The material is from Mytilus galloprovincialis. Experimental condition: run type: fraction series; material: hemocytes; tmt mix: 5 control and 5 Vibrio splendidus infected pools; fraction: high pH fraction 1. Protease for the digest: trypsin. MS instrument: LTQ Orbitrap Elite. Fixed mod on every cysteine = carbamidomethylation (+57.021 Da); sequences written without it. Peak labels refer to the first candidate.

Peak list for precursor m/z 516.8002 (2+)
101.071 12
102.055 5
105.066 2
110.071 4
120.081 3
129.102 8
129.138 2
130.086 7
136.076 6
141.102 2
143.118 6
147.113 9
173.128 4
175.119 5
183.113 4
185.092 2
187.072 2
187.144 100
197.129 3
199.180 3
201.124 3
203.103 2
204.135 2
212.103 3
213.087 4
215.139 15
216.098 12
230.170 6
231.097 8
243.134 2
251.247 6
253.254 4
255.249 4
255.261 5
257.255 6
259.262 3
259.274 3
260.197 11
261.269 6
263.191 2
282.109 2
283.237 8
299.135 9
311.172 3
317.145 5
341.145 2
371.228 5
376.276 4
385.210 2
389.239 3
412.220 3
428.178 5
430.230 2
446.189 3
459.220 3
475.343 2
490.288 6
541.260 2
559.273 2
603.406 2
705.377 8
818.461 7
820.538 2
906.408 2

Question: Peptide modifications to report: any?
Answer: No, nothing to report.

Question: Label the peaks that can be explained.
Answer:
m/z 147.113: y1 +K
m/z 260.197: y2 +L
m/z 389.239: y3 +E
m/z 490.288: y4 +T
m/z 705.377: y6 +SQ
m/z 818.461: y7 +L
m/z 215.139: b2 +TL
m/z 129.102: y1-H2O
m/z 130.086: y1-NH3
m/z 371.228: y3-H2O
m/z 197.129: b2-H2O
m/z 187.144: a2
m/z 173.128: int. LS-CO
m/z 183.113: int. LS-H2O
m/z 201.124: int. LS
m/z 203.103: int. TE-CO
m/z 213.087: int. TE-H2O
m/z 216.098: int. SQ
m/z 231.097: int. TE
m/z 243.134: int. EL
m/z 299.135: int. SQT-H2O
m/z 317.145: int. SQT
m/z 430.230: int. LSQT
m/z 446.189: int. SQTE
m/z 101.071: imm(Q)
m/z 102.055: imm(E)

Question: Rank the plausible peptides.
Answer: TLLSQTELK [99%]